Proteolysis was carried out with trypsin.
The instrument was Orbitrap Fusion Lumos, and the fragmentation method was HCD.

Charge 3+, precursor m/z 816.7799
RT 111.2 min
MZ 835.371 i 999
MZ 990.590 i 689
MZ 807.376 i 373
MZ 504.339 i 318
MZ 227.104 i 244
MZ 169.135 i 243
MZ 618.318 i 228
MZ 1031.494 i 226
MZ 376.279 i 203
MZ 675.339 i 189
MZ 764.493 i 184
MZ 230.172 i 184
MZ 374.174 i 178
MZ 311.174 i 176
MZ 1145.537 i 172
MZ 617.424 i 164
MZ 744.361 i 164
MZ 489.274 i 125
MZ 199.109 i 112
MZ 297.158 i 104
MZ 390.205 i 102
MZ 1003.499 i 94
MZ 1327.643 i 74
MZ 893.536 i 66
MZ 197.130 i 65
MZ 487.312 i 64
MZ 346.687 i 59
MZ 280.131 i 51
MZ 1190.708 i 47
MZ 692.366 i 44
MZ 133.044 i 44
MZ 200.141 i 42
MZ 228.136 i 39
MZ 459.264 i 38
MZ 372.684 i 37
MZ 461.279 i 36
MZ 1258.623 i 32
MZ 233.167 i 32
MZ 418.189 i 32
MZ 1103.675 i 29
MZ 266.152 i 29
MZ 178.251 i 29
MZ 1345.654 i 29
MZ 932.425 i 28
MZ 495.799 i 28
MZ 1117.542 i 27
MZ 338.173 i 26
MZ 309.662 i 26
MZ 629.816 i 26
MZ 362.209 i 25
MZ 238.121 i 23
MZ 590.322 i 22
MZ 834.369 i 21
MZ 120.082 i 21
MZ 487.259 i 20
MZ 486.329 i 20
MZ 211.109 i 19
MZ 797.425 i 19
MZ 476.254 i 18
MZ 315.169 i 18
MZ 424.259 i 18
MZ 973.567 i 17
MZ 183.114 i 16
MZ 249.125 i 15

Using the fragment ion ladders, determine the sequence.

The 3+ precursor at m/z 816.7799 corresponds to a neutral mass of 2447.318 Da.

For the y series, read from the C-terminus and start from water plus a proton (19.018):
y1 376.279: +357.261 = K(+229.16)
y2 504.339: +128.060 = Q
y3 617.424: +113.085 = L/I
y4 764.493: +147.069 = F
y5 893.536: +129.043 = E
y6 990.590: +97.054 = P
y7 1103.675: +113.085 = L/I
y8 1190.708: +87.033 = S
Step from the final y ion to the whole peptide (MH+): 1257.62 = unidentified residues

The b ions, taken from the N-terminus, build up from a proton (1.007):
b1 390.205: +389.198 = C(+57.02) with the terminal +229.16
b2 489.274: +99.069 = V
b3 618.318: +129.044 = E
b4 675.339: +57.021 = G
b5 835.371: +160.032 = C(+57.02)
b6 932.425: +97.054 = P
b7 1031.494: +99.069 = V
b8 1145.537: +114.043 = N
b9 1258.623: +113.086 = L/I
b10 1345.654: +87.031 = S

Assigned peptide (tmt)-C(cam)VEGC(cam)PVNISIPEFIQK(tmt), theoretical mass 2447.296 Da. Note that the steps do not separate L from I.

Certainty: 99%
Assignments: 120.082 [F immonium], 133.044 [C(cam) immonium], 169.135 [int. PV-CO], 197.130 [int. PV], 199.109 [int. PE-CO], 200.141 [int. NI-CO], 227.104 [int. PE], 228.136 [int. NI], 230.172 [whole tag], 297.158 [int. NIS-H2O], 311.174 [int. PVN], 315.169 [int. NIS], 362.209 [a1], 374.174 [int. PEF], 376.279 [y1], 390.205 [b1], 424.259 [int. PVNI], 461.279 [a2], 486.329 [y2-H2O], 487.259 [int. IPEF], 487.312 [y2-NH3], 489.274 [b2], 495.799 [y6^2], 504.339 [y2], 590.322 [a3], 617.424 [y3], 618.318 [b3], 675.339 [b4], 764.493 [y4], 807.376 [a5], 835.371 [b5], 893.536 [y5], 932.425 [b6], 973.567 [y6-NH3], 990.590 [y6], 1003.499 [a7], 1031.494 [b7], 1103.675 [y7], 1117.542 [a8], 1145.537 [b8], 1190.708 [y8], 1258.623 [b9], 1327.643 [b10-H2O], 1345.654 [b10]